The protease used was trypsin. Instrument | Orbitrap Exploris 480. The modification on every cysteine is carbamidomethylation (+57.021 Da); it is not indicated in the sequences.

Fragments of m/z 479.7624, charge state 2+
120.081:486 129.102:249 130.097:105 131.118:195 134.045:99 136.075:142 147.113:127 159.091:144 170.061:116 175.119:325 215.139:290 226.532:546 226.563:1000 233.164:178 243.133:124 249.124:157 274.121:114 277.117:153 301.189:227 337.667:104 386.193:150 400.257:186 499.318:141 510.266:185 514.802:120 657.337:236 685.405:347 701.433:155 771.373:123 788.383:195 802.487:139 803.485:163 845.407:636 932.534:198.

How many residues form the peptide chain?
8 residues.

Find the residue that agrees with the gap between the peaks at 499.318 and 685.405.
The interval measures 186.087 and matches tryptophan (W), residue mass 186.079.

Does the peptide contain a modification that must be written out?
No, nothing to report.

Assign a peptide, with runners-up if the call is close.
#1 ICWVVGPK 99%

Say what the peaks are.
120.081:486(?) 129.102:249(y1-H2O) 130.097:105(?) 131.118:195(?) 134.045:99(?) 136.075:142(?) 147.113:127(y1) 159.091:144(imm W) 170.061:116(?) 175.119:325(?) 215.139:290(?) 226.532:546(?) 226.563:1000(?) 233.164:178(?) 243.133:124(?) 249.124:157(?) 274.121:114(b2) 277.117:153(?) 301.189:227(y3) 337.667:104(?) 386.193:150(?) 400.257:186(y4) 499.318:141(y5) 510.266:185(?) 514.802:120(?) 657.337:236(?) 685.405:347(y6) 701.433:155(?) 771.373:123(?) 788.383:195(?) 802.487:139(?) 803.485:163(?) 845.407:636(?) 932.534:198(?).